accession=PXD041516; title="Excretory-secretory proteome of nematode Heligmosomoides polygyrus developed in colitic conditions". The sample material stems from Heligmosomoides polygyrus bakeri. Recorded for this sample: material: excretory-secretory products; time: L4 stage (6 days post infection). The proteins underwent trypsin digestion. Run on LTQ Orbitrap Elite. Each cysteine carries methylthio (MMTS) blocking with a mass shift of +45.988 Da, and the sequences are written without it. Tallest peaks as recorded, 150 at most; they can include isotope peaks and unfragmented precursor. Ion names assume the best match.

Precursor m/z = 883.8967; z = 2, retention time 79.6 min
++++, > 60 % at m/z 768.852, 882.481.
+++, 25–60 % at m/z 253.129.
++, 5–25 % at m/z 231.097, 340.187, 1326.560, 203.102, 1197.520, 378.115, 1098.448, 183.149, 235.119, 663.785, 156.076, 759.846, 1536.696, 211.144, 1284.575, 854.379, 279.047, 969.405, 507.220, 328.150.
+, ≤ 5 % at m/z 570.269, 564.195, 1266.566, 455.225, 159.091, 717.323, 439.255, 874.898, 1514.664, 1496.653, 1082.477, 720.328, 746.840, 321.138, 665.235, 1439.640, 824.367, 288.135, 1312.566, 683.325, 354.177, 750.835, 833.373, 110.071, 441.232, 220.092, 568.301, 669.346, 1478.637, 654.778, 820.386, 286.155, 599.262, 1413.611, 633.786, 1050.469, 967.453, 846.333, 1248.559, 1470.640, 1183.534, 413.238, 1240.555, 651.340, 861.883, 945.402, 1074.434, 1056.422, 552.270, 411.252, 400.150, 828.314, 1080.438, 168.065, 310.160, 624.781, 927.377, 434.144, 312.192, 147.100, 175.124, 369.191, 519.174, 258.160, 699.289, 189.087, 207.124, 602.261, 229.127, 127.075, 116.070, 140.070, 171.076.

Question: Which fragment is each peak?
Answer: 110.071 (imm H); 156.076 (y1); 183.149 (int PI-CO); 203.102 (a2); 211.144 (int PI); 231.097 (b2); 235.119 (y2-H2O); 253.129 (y2); 328.150 (b3); 340.187 (int EPI); 354.177 (y3); 413.238 (a4); 439.255 (int PIEV); 441.232 (b4); 455.225 (y4); 552.270 (b5-H2O); 568.301 (int PIEVE); 599.262 (y10^2); 651.340 (b6-H2O); 654.778 (y11-H2O^2); 663.785 (y11^2); 669.346 (b6); 683.325 (int PIEVED); 717.323 (y6); 720.328 (y12^2); 759.846 (y13-H2O^2); 768.852 (y13^2); 824.367 (y14-H2O^2); 833.373 (y14^2); 854.379 (y7); 874.898 (p-H2O^2); 969.405 (y8); 1050.469 (b9); 1080.438 (y9-H2O); 1098.448 (y9); 1284.575 (a11); 1312.566 (b11); 1326.560 (y11); 1413.611 (b12); 1439.640 (y12); 1496.653 (b13-H2O); 1514.664 (b13); 1536.696 (y13)

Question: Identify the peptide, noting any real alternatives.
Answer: TEPIEVEDHFDTTPH (high, 99%)

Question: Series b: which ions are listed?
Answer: b2, b3, b4, b6, b9, b11, b12 and b13.

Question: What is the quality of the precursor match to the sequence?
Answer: Referenced to the computed m/z of 883.8970, the error is -0.4 ppm.

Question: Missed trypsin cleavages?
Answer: Zero.